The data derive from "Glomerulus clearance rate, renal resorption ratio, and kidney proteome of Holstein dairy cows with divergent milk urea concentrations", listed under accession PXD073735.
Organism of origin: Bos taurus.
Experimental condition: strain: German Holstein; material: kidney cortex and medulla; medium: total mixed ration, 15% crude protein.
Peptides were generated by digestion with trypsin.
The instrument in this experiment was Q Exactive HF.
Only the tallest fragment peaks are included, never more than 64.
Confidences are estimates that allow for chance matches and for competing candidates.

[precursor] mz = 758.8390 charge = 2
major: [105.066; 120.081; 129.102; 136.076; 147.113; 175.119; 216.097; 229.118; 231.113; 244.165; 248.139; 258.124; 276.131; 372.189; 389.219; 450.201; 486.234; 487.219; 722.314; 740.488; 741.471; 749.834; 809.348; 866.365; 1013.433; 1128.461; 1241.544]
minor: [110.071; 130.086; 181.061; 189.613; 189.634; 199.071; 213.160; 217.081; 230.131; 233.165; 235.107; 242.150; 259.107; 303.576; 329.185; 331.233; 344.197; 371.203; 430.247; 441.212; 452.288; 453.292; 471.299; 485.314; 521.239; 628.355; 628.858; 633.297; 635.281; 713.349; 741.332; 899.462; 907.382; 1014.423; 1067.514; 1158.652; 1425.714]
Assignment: QFLDFGSSNAC[Propionamide]EK
Reliability: 99%
Chemical formula: C65H97N17O23S
Theoretical neutral mass: 1515.6664 Da
Precursor mass error: -1.9 ppm
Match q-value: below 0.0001
From protein: Protein-serine/threonine kinase (PDK2, Q29RH8)
Neutral mass: 1515.663 Da
Fragment ions: 120.081: imm F, 129.102: y1-18, 130.086: y1-17, 147.113: y1, 229.118: internal-LD, 248.139: a2, 258.124: b2-18, 259.107: b2-17, 276.131: b2, 371.203: b3-18, 372.189: b3-17, 389.219: b3, 450.201: y3, 486.234: b4-18, 487.219: b4-17, 521.239: y4, 633.297: b5-18, 635.281: y5, 722.314: y6, 749.834: p-18^2, 809.348: y7, 866.365: y8, 1013.433: y9, 1128.461: y10